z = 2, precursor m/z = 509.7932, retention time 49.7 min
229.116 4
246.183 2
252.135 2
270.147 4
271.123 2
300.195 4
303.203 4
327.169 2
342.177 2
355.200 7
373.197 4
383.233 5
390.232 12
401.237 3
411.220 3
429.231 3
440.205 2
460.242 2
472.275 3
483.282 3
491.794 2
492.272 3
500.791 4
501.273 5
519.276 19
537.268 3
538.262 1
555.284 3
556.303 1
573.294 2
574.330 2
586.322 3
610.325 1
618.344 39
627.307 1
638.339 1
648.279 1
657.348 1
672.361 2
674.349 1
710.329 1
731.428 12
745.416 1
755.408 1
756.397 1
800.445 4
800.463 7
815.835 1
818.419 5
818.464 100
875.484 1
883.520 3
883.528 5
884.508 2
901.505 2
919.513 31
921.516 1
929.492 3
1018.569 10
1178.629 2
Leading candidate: VTSLVESGVK, secure, 99%
Modifications: none
Residues the ladder does not order: V9-K10
Fragment assignments:
229.116 4 internal VE
246.183 2 y2
252.135 2 ?
270.147 4 b3-H2O
271.123 2 ?
300.195 4 ?
303.203 4 y3
327.169 2 ?
342.177 2 ?
355.200 7 ?
373.197 4 ?
383.233 5 b4-H2O
390.232 12 y4
401.237 3 b4
411.220 3 ?
429.231 3 internal SLVE
440.205 2 ?
460.242 2 ?
472.275 3 ?
483.282 3 ?
491.794 2 ?
492.272 3 ?
500.791 4 prec-H2O 2+
501.273 5 prec-NH3 2+
519.276 19 y5
537.268 3 ?
538.262 1 ?
555.284 3 ?
556.303 1 ?
573.294 2 ?
574.330 2 ?
586.322 3 ?
610.325 1 ?
618.344 39 y6
627.307 1 ?
638.339 1 ?
648.279 1 ?
657.348 1 ?
672.361 2 ?
674.349 1 ?
710.329 1 ?
731.428 12 y7
745.416 1 ?
755.408 1 b8-H2O
756.397 1 ?
800.445 4 y8-H2O
800.463 7 ?
815.835 1 ?
818.419 5 ?
818.464 100 y8
875.484 1 ?
883.520 3 ?
883.528 5 ?
884.508 2 ?
901.505 2 y9-H2O
919.513 31 y9
921.516 1 ?
929.492 3 ?
1018.569 10 prec
1178.629 2 ?

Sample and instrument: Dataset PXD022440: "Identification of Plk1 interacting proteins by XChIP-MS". Organism of origin: Xenopus laevis. Sample details: material: chromatin immunoprecipitate from sperm nuclei replicated in egg extract; extract: formaldehyde cross-linked chromatin immunoprecipitation, in-gel tryptic digest. Cleavage enzyme: trypsin. The spectra were recorded on TripleTOF 4600.